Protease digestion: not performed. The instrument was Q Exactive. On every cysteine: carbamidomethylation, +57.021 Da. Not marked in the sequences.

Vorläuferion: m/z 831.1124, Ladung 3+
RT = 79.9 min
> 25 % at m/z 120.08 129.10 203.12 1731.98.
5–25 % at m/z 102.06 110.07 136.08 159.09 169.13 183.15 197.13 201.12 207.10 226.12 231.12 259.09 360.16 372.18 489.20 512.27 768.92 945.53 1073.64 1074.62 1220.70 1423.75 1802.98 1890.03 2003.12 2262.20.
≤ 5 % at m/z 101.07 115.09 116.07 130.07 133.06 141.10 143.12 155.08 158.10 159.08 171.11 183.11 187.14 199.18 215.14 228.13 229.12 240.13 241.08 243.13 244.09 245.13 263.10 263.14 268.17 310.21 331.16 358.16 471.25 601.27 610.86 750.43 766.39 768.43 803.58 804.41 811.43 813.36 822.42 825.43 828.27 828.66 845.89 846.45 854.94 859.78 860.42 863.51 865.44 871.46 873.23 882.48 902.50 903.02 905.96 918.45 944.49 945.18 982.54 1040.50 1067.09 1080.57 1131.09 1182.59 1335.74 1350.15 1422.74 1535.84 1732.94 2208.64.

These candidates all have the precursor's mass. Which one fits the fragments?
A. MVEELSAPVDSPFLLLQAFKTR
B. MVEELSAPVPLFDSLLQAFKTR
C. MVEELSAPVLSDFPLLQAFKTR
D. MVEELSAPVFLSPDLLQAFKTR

C: MVEELSAPVLSDFPLLQAFKTR. Matched b and y ions by option: 13 for A, 13 for B, 17 for C and 13 for D.

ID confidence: high
What each peak is: imm(Q) at 101.07 | imm(E) at 102.06 | imm(F) at 120.08 | int. PV-CO at 169.13 | int. LS-H2O at 183.11 | int. PV at 197.13 | int. LS at 201.12 | a2 at 203.12 | int. EL-CO at 215.14 | int. VE at 229.12 | b2 at 231.12 | int. EE-H2O at 241.08 | int. EL at 243.13 | int. FP at 245.13 | int. EE at 259.09 | int. DF at 263.10 | int. APV at 268.17 | int. PVL at 310.21 | int. VEE at 358.16 | b3 at 360.16 | int. EEL at 372.18 | int. VEEL at 471.25 | b4 at 489.20 | y10^2 at 610.86 | y6 at 750.43 | y13^2 at 768.43 | prec-NH3^3 at 825.43 | y7 at 863.51 | y17^2 at 945.53 | y9 at 1073.64 | y20^2 at 1131.09 | y10 at 1220.70 | y11 at 1335.74 | y13 at 1535.84 | y15 at 1731.98 | y16 at 1802.98 | y17 at 1890.03 | y18 at 2003.12